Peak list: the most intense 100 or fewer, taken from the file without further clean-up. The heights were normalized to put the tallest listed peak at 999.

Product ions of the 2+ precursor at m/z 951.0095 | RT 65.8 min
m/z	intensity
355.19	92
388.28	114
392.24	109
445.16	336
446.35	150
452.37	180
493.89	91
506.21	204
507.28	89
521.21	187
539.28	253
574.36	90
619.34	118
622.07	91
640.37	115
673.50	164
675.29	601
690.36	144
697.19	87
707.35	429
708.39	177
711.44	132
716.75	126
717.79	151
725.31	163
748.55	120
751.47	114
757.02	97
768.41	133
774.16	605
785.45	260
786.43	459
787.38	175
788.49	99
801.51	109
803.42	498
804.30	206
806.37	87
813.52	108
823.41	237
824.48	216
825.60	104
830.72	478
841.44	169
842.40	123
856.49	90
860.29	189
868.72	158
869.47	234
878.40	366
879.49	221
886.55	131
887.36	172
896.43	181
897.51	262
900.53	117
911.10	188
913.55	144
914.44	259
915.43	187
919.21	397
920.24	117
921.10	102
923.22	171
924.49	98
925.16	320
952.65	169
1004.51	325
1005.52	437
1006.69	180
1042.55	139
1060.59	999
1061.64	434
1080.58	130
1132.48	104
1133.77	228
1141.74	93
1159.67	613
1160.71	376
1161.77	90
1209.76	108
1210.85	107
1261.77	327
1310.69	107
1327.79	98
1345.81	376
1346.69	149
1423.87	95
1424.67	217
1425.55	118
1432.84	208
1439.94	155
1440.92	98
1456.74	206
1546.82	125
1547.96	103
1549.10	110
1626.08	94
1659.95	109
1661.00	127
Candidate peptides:
1. QLINSWVEKQTEGQIK: very strong
Monoisotopic mass: 1900.0054 Da
Precursor error: -0.5 ppm
Matched intensity: 48%
Cleavages seen: 11 of 15
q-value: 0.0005
Protein match: Ovalbumin-related protein X (SERPINB14C) (OVALX, A0A8V0YAS0)
Residues: 203-218
Observed mass: 1900.004 Da
Fragment assignments: 355.19 b3 | 388.28 y3 | 445.16 y4 | 452.37 b4-NH3 | 539.28 b5-NH3 | 574.36 y5 | 673.50 y11++ | 675.29 y6 | 725.31 b6-NH3 | 774.16 y13++ | 785.45 y7-H2O | 786.43 y7-NH3 | 787.38 y7-NH3 13C | 803.42 y7 | 804.30 y7 13C | 813.52 a7 | 823.41 b7-H2O | 830.72 y14++ | 841.44 b7 | 913.55 y8-H2O | 1042.55 y9-H2O | 1060.59 y9 | 1061.64 y9 13C | 1080.58 b9-H2O | 1159.67 y10 | 1160.71 y10 13C | 1310.69 b11-NH3 | 1327.79 b11 | 1345.81 y11 | 1346.69 y11 13C | 1432.84 y12 | 1456.74 b12 | 1546.82 y13 | 1547.96 y13 13C | 1659.95 y14 | 1661.00 y14 13C

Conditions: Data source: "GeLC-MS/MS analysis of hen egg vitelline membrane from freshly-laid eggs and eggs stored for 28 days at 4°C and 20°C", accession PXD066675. In terms of species, the sample is from Gallus gallus. The sample: strain: Lohmann Tradition laying hens; material: egg vitelline membrane; time: 28 days storage; treatment: storage at 4 °C. Protein cleavage by trypsin. For these measurements the instrument was LTQ Orbitrap Velos. MS2 resolution: low (0.5 m/z tolerance).